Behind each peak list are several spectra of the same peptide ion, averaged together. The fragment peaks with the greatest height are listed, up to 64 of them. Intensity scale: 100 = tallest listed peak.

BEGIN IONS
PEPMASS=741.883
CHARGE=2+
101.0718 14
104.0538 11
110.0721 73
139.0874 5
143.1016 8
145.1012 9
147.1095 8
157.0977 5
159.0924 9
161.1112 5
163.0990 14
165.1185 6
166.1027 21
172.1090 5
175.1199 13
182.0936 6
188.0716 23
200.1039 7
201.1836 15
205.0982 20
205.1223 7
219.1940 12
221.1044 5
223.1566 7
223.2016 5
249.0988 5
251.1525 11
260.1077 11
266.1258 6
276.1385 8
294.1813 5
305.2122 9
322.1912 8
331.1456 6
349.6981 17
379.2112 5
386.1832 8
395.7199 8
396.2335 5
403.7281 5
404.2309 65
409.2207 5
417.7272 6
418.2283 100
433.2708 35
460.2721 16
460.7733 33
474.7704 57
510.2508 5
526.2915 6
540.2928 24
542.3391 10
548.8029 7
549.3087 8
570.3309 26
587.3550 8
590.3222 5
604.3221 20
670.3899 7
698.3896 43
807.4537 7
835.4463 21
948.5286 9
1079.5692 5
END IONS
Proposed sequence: (itraq8)-QHQHLMQAW
How sure: confident, 99%
Explained intensity: 61%
Residues whose order the peaks leave open: none
Peaks accounted for: b4(2+) (418.2283); immonium H (110.0721); b5(2+) (474.7704); b3 (698.3896); b1 (433.2708); b2 (570.3309); b6(2+) (540.2928); b4 (835.4463); y1 (205.0982); b7(2+) (604.3221); immonium Q (101.0718); internal HL (251.1525); internal MQ (260.1077); immonium M (104.0538); a2 (542.3391); b5 (948.5286); intact tag (305.2122); immonium W (159.0924); y2 (276.1385); y3-H2O (386.1832); internal QA (200.1039); a3 (670.3899); internal HL-CO (223.1566); a4 (807.4537); internal MQA (331.1456); internal HQ (266.1258); internal QA-CO (172.1090); b6 (1079.5692); internal QHL (379.2112); internal QHLM (510.2508); b4-H2O(2+) (409.2207)

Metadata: The sample was prepared from Escherichia coli. The technique used to fragment the peptides was HCD.